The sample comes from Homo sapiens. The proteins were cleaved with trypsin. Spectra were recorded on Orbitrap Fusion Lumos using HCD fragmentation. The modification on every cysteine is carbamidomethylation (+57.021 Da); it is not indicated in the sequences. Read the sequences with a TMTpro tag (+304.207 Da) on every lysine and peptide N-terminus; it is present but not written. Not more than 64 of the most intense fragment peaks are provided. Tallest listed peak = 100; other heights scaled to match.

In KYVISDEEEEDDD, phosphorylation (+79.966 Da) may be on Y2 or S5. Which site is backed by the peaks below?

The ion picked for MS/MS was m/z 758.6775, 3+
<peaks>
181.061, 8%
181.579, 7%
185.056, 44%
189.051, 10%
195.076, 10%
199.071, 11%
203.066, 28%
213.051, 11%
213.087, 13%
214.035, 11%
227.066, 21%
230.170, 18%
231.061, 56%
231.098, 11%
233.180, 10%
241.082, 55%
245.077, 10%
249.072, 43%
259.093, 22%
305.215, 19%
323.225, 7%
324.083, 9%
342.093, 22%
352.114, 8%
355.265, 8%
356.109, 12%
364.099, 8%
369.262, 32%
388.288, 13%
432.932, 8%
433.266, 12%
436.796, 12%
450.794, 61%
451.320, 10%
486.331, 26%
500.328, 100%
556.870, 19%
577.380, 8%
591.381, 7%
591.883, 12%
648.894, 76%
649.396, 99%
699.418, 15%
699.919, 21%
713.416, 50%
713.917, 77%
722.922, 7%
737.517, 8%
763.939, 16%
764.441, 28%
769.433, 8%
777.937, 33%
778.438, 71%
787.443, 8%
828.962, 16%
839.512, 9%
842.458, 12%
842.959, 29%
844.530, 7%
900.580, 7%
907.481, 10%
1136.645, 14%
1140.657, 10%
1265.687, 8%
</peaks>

The signal assigned to b2++ at 450.794, b3++ at 500.328 and b4++ at 556.870 is compatible with S5 and not with Y2. The modification is placed on S5, which gives KYVIS[Phospho]DEEEEDDD.

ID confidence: confident, 99%
Fragment annotation: y2-H2O+ (231.061), y2+ (249.072), cleaved tag (305.215), y3+ (364.099), b1++ (369.262), b2++ (450.794), b3++ (500.328), b4++ (556.870), b5-H3PO4++ (591.381), b6-H3PO4++ (648.894), b6-H3PO4++ 13C (649.396), b7-H3PO4++ (713.416), b7-H3PO4++ 13C (713.917), b1+ (737.517), b8-H3PO4++ (777.937), b9-H3PO4++ (842.458), b2+ (900.580)